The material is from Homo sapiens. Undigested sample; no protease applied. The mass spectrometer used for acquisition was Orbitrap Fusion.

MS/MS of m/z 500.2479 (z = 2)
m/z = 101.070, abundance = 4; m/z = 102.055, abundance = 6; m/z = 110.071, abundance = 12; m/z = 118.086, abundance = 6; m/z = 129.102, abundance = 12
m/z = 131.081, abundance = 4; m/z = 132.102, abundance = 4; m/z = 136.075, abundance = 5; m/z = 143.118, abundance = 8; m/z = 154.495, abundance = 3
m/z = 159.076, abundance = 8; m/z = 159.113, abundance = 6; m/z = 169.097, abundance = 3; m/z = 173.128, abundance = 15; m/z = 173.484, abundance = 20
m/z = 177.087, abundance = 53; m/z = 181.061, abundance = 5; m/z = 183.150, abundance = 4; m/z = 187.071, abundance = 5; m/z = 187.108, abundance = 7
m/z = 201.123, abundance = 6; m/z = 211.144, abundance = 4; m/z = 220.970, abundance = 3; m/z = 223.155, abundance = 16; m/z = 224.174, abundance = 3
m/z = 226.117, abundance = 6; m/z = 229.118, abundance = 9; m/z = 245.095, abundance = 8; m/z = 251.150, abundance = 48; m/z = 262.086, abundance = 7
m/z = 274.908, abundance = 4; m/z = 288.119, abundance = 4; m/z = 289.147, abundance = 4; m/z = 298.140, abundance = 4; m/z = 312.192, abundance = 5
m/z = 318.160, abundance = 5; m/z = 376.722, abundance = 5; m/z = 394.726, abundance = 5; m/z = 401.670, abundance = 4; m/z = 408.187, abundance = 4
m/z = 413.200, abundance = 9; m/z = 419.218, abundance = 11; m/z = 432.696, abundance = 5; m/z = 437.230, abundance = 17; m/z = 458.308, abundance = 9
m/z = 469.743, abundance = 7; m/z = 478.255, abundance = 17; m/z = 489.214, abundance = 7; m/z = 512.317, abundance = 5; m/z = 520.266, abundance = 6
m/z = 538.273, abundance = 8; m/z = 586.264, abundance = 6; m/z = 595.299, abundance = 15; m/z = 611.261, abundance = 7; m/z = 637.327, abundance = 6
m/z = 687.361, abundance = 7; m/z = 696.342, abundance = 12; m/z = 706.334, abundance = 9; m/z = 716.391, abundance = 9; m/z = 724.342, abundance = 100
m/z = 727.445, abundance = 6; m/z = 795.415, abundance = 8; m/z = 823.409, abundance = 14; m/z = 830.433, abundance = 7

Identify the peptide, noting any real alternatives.
HLWTGEVSA
Estimated confidence: 0.99

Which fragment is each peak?
177.087 y2
251.150 b2
437.230 b3
538.273 b4
595.299 b5
724.342 b6
823.409 b7
159.076 y2-H2O
419.218 b3-H2O
520.266 b4-H2O
289.147 b5-H2O(2+)
706.334 b6-H2O
223.155 a2
696.342 a6
795.415 a7
159.113 VS-CO internal
169.097 VS-H2O internal
187.071 GE internal
187.108 VS internal
201.123 EV-CO internal
229.118 EV internal
288.119 TGE internal
102.055 imm E
110.071 imm H